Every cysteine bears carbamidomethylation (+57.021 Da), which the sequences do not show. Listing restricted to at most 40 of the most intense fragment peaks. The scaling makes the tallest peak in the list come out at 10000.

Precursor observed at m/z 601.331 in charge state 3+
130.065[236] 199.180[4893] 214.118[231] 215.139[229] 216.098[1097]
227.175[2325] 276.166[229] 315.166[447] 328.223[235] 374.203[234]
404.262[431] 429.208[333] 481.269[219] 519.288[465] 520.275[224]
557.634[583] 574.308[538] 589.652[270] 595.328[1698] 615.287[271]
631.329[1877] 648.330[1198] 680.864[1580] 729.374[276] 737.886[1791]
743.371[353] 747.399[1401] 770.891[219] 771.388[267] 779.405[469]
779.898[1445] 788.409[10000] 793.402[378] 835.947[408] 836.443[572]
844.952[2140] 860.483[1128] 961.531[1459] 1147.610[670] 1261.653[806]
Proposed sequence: ILTNVNWTLVEDKTR
Chance of being right: 99%
Modifications: none; Formula: C80H132N22O25; Monoisotopic mass: 1800.9734 Da
Labelled peaks: y(2) = 276.166, y(3) = 404.262, y(4) = 519.288, y(5) = 648.330, y(6) = 747.399, y(6)(2+) = 374.203, y(7) = 860.483, y(8) = 961.531, y(8)(2+) = 481.269, y(9) = 1147.610, y(9)(2+) = 574.308, y(10) = 1261.653, y(10)(2+) = 631.329, y(11)(2+) = 680.864, y(12)(2+) = 737.886, y(13)(2+) = 788.409, y(14)(2+) = 844.952, b(2) = 227.175, b(3) = 328.223, y(12)-NH3(2+) = 729.374, y(13)-H2O(2+) = 779.405, y(13)-NH3(2+) = 779.898, y(14)-H2O(2+) = 835.947, y(14)-NH3(2+) = 836.443, a(2) = 199.180, p-H2O(3+) = 595.328, internal-NV = 214.118, internal-LT = 215.139, internal-TN = 216.098, internal-TNV = 315.166, internal-TNVN = 429.208

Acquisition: Sample conditions: run type: standard. Peptide fragmentation: HCD. No biological sample was used; the peptides were synthesised.